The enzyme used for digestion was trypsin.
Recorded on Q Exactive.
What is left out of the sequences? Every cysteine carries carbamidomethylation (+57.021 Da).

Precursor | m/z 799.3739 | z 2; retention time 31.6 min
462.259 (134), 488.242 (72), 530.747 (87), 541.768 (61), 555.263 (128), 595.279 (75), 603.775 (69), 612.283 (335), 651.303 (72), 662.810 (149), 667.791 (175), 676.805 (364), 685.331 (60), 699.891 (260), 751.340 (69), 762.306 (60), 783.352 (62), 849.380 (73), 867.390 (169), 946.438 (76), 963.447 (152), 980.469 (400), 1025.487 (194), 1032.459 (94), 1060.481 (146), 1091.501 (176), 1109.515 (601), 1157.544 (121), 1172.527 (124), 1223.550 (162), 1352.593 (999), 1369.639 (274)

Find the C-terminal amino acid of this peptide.
N (asparagine).

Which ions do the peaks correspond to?
mz,ion
651.303,b5
867.390,b7 +SE
980.469,b8 +I
1109.515,b9 +E
555.263,b9++
1223.550,b10 +N
612.283,b10++
1352.593,b11 +E
676.805,b11++
1172.527,y10-H2O
849.380,b7-H2O
963.447,b8-NH3
1091.501,b9-H2O
603.775,b10-NH3++
667.791,b11-H2O++

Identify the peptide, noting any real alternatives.
YPFKDSEIENELN
Posterior probability: 99%
Other contenders: none in contention

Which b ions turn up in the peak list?
b5, b7, b8, b9, b10 and b11.

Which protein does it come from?
Membrane-associated protein VIPP1, chloroplastic (VIPP1, O80796), residues 309 to 321 (other genes whose proteins hold it: 4).

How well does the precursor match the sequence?
Calculated m/z: 799.3727; error: +1.6 ppm.

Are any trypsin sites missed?
missed=1; after K4.